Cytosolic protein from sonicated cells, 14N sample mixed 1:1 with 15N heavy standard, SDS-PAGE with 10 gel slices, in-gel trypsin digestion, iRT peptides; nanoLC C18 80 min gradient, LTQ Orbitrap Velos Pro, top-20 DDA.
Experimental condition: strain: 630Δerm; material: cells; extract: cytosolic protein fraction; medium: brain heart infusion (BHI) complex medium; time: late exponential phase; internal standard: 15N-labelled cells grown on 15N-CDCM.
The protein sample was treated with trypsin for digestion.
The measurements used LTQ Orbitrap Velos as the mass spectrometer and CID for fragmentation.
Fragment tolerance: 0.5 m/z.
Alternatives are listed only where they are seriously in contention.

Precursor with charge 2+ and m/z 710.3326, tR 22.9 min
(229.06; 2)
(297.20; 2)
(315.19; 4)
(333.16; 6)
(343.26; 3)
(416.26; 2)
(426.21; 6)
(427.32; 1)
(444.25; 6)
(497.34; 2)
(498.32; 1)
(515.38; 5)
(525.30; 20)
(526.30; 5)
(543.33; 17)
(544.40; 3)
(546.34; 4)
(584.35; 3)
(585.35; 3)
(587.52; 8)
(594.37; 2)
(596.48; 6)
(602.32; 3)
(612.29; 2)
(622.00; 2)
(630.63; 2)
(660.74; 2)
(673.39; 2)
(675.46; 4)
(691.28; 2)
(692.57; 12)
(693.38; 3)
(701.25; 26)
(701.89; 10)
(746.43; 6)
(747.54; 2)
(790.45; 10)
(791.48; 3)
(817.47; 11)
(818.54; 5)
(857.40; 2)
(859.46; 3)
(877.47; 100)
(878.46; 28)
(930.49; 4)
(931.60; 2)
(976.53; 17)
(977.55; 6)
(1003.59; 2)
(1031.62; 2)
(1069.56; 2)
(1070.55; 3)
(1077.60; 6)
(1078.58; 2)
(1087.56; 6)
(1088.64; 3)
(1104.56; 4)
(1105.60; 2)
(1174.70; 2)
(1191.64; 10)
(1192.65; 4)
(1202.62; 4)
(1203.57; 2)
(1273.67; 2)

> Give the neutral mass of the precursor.
Neutral mass: 1418.651 Da; formula: (m/z − 1.00728) × 2.

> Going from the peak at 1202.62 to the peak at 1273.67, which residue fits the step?
The peaks are 71.05 apart, matching alanine (A) with residue mass 71.04.

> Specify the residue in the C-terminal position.
Lysine [K].

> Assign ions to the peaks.
333.16 y3, 546.34 y5, 675.46 y6, 790.45 y7, 877.47 y8, 976.53 y9, 1077.60 y10, 1191.64 y11, 596.48 y11++, 343.26 b3, 444.25 b4, 543.33 b5, 1087.56 b10, 1202.62 b11, 1273.67 b12, 859.46 y8-H2O, 587.52 y11-H2O++, 426.21 b4-H2O, 525.30 b5-H2O, 612.29 b6-H2O, 857.40 b8-NH3, 1069.56 b10-H2O, 1070.55 b10-NH3, 416.26 a4, 515.38 a5, 701.25 precursor-H2O++, 544.40 b5 13C, 791.48 y7 13C, 878.46 y8 13C, 977.55 y9 13C, 1078.58 y10 13C, 1088.64 b10 13C, 1192.65 y11 13C, 1203.57 b11 13C

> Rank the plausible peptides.
VENTVSDENVDAK - 0.99

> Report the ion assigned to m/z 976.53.
m/z 976.53 is labelled y9, which refers to the last 9 residues (VSDENVDAK), charge 1+.

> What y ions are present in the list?
y3, y5, y6, y7, y8, y9, y10 and y11.